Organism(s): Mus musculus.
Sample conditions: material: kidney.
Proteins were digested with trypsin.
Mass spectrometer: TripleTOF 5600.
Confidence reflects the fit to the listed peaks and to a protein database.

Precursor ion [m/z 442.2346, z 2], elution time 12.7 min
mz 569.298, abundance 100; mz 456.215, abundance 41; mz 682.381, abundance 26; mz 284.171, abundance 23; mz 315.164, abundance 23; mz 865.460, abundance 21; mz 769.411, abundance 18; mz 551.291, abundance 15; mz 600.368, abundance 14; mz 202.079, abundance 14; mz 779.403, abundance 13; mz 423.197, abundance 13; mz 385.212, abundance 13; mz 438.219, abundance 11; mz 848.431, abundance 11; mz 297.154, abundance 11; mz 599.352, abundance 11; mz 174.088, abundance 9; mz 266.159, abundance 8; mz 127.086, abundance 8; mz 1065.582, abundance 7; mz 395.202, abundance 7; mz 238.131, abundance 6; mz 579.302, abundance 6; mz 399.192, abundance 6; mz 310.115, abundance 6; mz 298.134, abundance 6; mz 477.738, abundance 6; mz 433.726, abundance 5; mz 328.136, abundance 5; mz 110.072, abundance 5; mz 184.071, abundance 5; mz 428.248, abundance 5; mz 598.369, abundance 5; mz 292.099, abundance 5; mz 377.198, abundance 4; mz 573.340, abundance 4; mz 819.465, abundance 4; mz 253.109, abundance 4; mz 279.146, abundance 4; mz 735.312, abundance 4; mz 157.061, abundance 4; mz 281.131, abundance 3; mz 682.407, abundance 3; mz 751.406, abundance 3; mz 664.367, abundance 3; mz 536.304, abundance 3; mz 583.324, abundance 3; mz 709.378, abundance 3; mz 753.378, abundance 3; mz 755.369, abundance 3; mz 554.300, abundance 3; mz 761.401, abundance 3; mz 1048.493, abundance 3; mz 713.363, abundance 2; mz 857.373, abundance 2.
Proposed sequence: NSIIGDHK, probability 99%
PTMs: none
Monoisotopic mass: 882.4559 Da
Cleavages seen: 6 of 7
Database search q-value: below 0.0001
Protein: Meprin A subunit beta (Mep1b, Q61847)
Interpreted peaks:
mz 569.298, abundance 100, ion y5; mz 456.215, abundance 41, ion y4; mz 682.381, abundance 26, ion y6; mz 284.171, abundance 23, ion y2; mz 315.164, abundance 23, ion b3; mz 865.460, abundance 21, ion unknown; mz 769.411, abundance 18, ion y7; mz 551.291, abundance 15, ion y5-H2O; mz 600.368, abundance 14, ion unknown; mz 202.079, abundance 14, ion b2; mz 779.403, abundance 13, ion unknown; mz 423.197, abundance 13, ion internal-IGDH; mz 385.212, abundance 13, ion y7++; mz 438.219, abundance 11, ion unknown; mz 848.431, abundance 11, ion unknown; mz 297.154, abundance 11, ion b3-H2O; mz 599.352, abundance 11, ion unknown; mz 174.088, abundance 9, ion a2; mz 266.159, abundance 8, ion y2-H2O; mz 127.086, abundance 8, ion unknown; mz 1065.582, abundance 7, ion unknown; mz 395.202, abundance 7, ion unknown; mz 238.131, abundance 6, ion unknown; mz 579.302, abundance 6, ion unknown; mz 399.192, abundance 6, ion y3; mz 310.115, abundance 6, ion unknown; mz 298.134, abundance 6, ion b3-NH3; mz 477.738, abundance 6, ion unknown; mz 433.726, abundance 5, ion p-NH3++; mz 328.136, abundance 5, ion unknown; mz 110.072, abundance 5, ion Imm-H; mz 184.071, abundance 5, ion b2-H2O; mz 428.248, abundance 5, ion b4; mz 598.369, abundance 5, ion unknown; mz 292.099, abundance 5, ion unknown; mz 377.198, abundance 4, ion unknown; mz 573.340, abundance 4, ion unknown; mz 819.465, abundance 4, ion unknown; mz 253.109, abundance 4, ion unknown; mz 279.146, abundance 4, ion unknown; mz 735.312, abundance 4, ion unknown; mz 157.061, abundance 4, ion unknown; mz 281.131, abundance 3, ion unknown; mz 682.407, abundance 3, ion unknown; mz 751.406, abundance 3, ion y7-H2O; mz 664.367, abundance 3, ion y6-H2O; mz 536.304, abundance 3, ion unknown; mz 583.324, abundance 3, ion unknown; mz 709.378, abundance 3, ion unknown; mz 753.378, abundance 3, ion unknown; mz 755.369, abundance 3, ion unknown; mz 554.300, abundance 3, ion unknown; mz 761.401, abundance 3, ion unknown; mz 1048.493, abundance 3, ion unknown; mz 713.363, abundance 2, ion unknown; mz 857.373, abundance 2, ion unknown.